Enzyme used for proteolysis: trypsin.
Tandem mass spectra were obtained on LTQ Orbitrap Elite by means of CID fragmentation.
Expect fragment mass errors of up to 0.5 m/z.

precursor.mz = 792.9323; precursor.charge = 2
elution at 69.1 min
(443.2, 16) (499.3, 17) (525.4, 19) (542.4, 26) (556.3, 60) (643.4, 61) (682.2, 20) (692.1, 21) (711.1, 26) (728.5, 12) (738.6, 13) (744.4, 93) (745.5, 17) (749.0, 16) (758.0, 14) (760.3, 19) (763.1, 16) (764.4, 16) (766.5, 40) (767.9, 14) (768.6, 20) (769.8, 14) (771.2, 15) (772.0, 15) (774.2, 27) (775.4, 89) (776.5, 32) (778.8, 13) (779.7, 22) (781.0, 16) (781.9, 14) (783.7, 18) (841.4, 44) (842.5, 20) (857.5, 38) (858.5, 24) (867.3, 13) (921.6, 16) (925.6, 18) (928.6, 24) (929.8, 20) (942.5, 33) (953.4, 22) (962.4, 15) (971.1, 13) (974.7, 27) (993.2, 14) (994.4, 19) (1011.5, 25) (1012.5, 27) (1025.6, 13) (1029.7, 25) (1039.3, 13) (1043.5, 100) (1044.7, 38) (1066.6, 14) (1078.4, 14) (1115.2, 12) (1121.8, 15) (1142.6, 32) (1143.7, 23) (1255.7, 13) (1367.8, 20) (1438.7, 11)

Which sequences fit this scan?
{"SNQLVDALTSGPLAAK": "secure"}

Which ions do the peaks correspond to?
y11 at 1043.5, y8 at 744.4, y7 at 643.4, y6 at 556.3, b8 at 841.4, y11 13C at 1044.7, y9 at 857.5, b9 at 942.5, y12 at 1142.6, b10-NH3 at 1012.5, b5 at 542.4, b10-H2O at 1011.5, b10 at 1029.7, y10 at 928.6, y9 13C at 858.5, y12 13C at 1143.7, b8 13C at 842.5, b14 at 1367.8, b9-NH3 at 925.6, y8 13C at 745.5, y5 at 499.3, b4 at 443.2, y13 at 1255.7, b7 at 728.5, b15 at 1438.7

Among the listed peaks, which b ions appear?
b4, b5, b7, b8, b9, b10, b14 and b15.